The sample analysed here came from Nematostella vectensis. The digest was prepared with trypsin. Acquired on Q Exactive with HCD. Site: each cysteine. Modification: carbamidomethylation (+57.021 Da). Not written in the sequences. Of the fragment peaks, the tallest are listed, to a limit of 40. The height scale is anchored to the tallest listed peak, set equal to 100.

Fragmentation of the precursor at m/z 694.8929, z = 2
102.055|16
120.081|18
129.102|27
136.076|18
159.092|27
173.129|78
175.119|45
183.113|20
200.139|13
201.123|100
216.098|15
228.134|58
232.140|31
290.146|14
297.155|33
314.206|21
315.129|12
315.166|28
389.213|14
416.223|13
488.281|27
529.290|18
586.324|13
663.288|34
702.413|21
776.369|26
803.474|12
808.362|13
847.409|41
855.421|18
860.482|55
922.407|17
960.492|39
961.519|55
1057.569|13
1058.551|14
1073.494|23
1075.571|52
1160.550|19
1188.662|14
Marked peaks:
y1 175.119
y2 290.146
y3 389.213
y4 488.281
y6 702.413
y7 803.474
y8 860.482
y9 961.519
y10 1075.571
y11 1188.662
b2 201.123
b3 314.206
b5 529.290
b6 586.324
y10-18 1057.569
y10-17 1058.551
b2-18 183.113
a2 173.129
internal LN-28 200.139
internal NT 216.098
internal LN 228.134
ID: SLLNTGTTIVVDR
Confidence: very strong
Calculated mass: 1387.7671 Da
Share of listed intensity explained: 60%
Backbone bonds with an ion: 10 of 12
Protein: Thymidylate kinase (NEMVEDRAFT_v1g243597, A7S8M7)
Protein positions: 86-98
Protein's organism: Nematostella vectensis
Precursor neutral mass: 1387.771 Da
Order taken from the database: S1-L2, T8-I9